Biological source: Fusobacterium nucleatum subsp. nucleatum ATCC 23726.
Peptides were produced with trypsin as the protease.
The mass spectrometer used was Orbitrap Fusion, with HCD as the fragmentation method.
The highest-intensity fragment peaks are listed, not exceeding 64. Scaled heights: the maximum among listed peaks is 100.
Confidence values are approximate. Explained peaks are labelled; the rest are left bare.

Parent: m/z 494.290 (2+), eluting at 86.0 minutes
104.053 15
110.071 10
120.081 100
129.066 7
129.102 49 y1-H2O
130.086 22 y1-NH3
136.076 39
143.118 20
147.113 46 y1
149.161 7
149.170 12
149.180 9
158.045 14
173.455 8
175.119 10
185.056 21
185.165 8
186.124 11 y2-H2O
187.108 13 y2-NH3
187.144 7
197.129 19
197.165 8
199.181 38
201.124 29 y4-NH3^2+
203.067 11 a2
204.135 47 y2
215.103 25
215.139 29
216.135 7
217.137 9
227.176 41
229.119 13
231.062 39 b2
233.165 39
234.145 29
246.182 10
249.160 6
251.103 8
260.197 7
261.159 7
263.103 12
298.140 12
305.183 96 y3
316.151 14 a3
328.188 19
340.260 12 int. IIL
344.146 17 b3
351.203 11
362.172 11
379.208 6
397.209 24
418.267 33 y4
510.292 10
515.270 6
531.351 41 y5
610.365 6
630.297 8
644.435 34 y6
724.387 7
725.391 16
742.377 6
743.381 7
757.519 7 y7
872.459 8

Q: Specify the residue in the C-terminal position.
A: Lysine [K].

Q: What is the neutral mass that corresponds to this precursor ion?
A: By the relation M = (m/z − 1.00728) × 2, M is 986.565 Da.

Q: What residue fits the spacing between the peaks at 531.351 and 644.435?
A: The gap amounts to 113.084; the matching residue is leucine or isoleucine (L/I) at residue mass 113.084.

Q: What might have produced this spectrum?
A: N[Deamidated]DIILITGK
Estimated probability: 98%

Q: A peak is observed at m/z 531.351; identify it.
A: That peak, m/z 531.351, is y5: the last 5 residues (LITGK), charge 1+.